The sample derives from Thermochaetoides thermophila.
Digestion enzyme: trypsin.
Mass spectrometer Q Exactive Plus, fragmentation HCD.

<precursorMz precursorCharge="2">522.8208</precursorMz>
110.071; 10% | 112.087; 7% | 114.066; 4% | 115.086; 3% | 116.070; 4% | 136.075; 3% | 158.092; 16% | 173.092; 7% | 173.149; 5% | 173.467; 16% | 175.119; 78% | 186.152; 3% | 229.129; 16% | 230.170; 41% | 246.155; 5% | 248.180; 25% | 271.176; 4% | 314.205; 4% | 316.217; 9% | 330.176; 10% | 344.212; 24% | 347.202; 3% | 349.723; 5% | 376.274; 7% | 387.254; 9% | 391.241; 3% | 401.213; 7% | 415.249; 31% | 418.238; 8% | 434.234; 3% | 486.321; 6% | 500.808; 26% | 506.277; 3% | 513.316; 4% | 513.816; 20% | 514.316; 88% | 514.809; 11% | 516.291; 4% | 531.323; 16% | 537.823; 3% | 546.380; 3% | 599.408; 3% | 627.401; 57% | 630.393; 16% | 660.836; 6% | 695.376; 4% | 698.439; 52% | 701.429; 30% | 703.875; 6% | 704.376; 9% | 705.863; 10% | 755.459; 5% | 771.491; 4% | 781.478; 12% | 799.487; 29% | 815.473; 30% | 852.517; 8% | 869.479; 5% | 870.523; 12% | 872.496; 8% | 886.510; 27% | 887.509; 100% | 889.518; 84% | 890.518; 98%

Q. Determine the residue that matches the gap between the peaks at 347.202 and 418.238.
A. The residue matching the gap of 71.036 is alanine (A), residue mass 71.037.

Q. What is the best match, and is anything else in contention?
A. (+229.16)-NAVIATAR (prob. 0.99)

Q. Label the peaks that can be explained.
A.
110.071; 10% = ? | 112.087; 7% = imm(R-NH3) | 114.066; 4% = ? | 115.086; 3% = ? | 116.070; 4% = ? | 136.075; 3% = ? | 158.092; 16% = y1-NH3 | 173.092; 7% = int AT | 173.149; 5% = ? | 173.467; 16% = ? | 175.119; 78% = y1 | 186.152; 3% = ? | 229.129; 16% = y2-NH3 | 230.170; 41% = whole tag | 246.155; 5% = y2 | 248.180; 25% = ? | 271.176; 4% = ? | 314.205; 4% = ? | 316.217; 9% = a1 | 330.176; 10% = y3-NH3 | 344.212; 24% = b1 | 347.202; 3% = y3 | 349.723; 5% = ? | 376.274; 7% = ? | 387.254; 9% = a2 | 391.241; 3% = ? | 401.213; 7% = y4-NH3 | 415.249; 31% = b2 | 418.238; 8% = y4 | 434.234; 3% = ? | 486.321; 6% = a3 | 500.808; 26% = ? | 506.277; 3% = ? | 513.316; 4% = y5-H2O | 513.816; 20% = p-H2O²⁺ | 514.316; 88% = b3 | 514.809; 11% = ? | 516.291; 4% = ? | 531.323; 16% = y5 | 537.823; 3% = ? | 546.380; 3% = ? | 599.408; 3% = a4 | 627.401; 57% = b4 | 630.393; 16% = y6 | 660.836; 6% = ? | 695.376; 4% = ? | 698.439; 52% = b5 | 701.429; 30% = y7 | 703.875; 6% = ? | 704.376; 9% = ? | 705.863; 10% = ? | 755.459; 5% = ? | 771.491; 4% = a6 | 781.478; 12% = b6-H2O | 799.487; 29% = b6 | 815.473; 30% = ? | 852.517; 8% = b7-H2O | 869.479; 5% = ? | 870.523; 12% = b7 | 872.496; 8% = ? | 886.510; 27% = ? | 887.509; 100% = ? | 889.518; 84% = ? | 890.518; 98% = ?

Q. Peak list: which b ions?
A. b1, b2, b3, b4, b5, b6 and b7.

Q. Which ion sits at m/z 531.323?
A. The signal at m/z 531.323 is annotated y5: the last 5 residues (IATAR), charge 1+.

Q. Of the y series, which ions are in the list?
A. y1, y2, y3, y4, y5, y6 and y7.

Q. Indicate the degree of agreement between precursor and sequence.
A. A theoretical m/z of 522.8218 puts the error at -1.9 ppm.